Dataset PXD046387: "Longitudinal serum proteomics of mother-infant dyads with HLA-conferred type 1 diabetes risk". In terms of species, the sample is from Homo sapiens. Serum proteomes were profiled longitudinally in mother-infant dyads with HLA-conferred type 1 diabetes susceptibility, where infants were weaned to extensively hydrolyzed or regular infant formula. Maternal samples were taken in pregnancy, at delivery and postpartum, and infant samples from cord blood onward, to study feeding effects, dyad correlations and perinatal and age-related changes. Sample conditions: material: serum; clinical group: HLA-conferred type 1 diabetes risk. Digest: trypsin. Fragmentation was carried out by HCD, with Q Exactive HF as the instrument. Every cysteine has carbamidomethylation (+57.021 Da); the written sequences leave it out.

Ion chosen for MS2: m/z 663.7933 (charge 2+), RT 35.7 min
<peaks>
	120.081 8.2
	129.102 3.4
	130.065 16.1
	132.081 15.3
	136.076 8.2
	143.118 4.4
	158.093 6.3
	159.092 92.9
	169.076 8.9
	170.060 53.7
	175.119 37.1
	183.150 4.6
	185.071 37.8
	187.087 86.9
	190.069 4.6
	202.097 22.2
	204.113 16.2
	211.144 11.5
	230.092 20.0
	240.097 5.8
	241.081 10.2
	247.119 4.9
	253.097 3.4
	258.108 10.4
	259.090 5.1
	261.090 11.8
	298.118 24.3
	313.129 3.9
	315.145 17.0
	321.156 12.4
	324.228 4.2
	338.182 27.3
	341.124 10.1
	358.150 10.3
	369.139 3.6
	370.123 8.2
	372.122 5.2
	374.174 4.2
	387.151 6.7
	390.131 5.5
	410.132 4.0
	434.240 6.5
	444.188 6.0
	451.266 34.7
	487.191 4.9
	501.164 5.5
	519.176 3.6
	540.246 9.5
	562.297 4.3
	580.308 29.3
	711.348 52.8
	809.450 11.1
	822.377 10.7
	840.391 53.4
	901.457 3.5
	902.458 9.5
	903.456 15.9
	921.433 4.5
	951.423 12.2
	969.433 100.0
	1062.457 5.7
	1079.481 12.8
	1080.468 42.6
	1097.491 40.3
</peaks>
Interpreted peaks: y1 175.119 | y2 338.182 | y3 451.266 | y4 580.308 | y5 711.348 | y6 840.391 | y7 969.433 | y8 1097.491 | b1 230.092 | b2 358.150 | b3 487.191 | y1-NH3 158.093 | y2-NH3 321.156 | y3-NH3 434.240 | y4-H2O 562.297 | y6-H2O 822.377 | y7-H2O 951.423 | y8-H2O 1079.481 | y8-NH3 1080.468 | y8-H2O++ 540.246 | b2-NH3 341.124 | a1 202.097 | int(QE-H2O) 240.097 | int(EE-H2O) 241.081 | int(QE) 258.108 | int(EE) 259.090 | int(EM) 261.090 | int(QEE-H2O) 369.139 | int(EEM-H2O) 372.122 | int(MEL) 374.174 | int(QEE) 387.151 | int(EEM) 390.131 | int(EEME) 519.176 | Imm-Y 136.076 | Imm-W 159.092
Candidate: [+43.0058]-WQEEMELYR
Confidence in the match: 0.90
PTMs: carbamylation on the N-terminus
Theoretical neutral mass: 1325.5710 Da
Intensity explained: 65%
Bonds covered: 8 of 8
Source protein: Apolipoprotein A-I (APOA1, P02647)
Species: Homo sapiens
Neutral mass: 1325.572 Da
Order not fixed by the main ion series: none